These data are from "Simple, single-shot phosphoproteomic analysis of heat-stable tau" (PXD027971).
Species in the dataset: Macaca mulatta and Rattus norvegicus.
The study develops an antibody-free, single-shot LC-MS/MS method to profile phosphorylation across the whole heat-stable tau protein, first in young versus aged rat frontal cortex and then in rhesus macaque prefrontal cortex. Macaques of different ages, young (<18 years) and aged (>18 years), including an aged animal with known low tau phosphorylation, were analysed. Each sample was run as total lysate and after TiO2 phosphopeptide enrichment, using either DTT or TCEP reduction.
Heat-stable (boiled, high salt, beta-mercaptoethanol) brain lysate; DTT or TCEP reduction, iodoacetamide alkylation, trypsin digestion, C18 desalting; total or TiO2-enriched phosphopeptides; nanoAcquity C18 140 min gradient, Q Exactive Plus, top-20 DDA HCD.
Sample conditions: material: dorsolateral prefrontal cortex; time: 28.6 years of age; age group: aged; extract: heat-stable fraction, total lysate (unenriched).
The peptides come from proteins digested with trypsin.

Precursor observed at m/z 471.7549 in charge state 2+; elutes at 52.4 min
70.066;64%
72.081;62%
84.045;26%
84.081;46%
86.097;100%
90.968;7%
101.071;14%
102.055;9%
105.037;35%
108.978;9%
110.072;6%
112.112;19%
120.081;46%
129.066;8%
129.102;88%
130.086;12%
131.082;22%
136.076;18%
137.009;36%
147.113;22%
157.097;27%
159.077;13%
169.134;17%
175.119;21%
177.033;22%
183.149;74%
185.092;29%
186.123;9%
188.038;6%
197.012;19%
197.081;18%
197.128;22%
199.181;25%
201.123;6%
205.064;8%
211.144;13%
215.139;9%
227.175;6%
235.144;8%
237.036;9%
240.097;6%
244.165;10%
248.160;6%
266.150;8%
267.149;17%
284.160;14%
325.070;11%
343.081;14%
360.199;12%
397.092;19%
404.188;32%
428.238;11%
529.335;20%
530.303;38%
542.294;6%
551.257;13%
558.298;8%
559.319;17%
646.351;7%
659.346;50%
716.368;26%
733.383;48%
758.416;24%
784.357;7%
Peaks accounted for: 175.119 -> y1 +R, 360.199 -> y4 +GGA, 530.303 -> y6 +GL, 659.346 -> y7 +E, 758.416 -> y8 +V, 428.238 -> y9++ +P, 185.092 -> b2 +SP, 284.160 -> b3 +V, 266.150 -> b3-H2O, 157.097 -> a2, 70.066 -> immonium P, 72.081 -> immonium V, 84.045 -> immonium E-H2O, 86.097 -> immonium L/I, 102.055 -> immonium E
Suggested sequence: SPVEGLGGAR
How sure: 60%
Next best: SPVELQNR [35%]
More than one peptide fits the precursor and some of the fragments.
Observed mass: 941.495 Da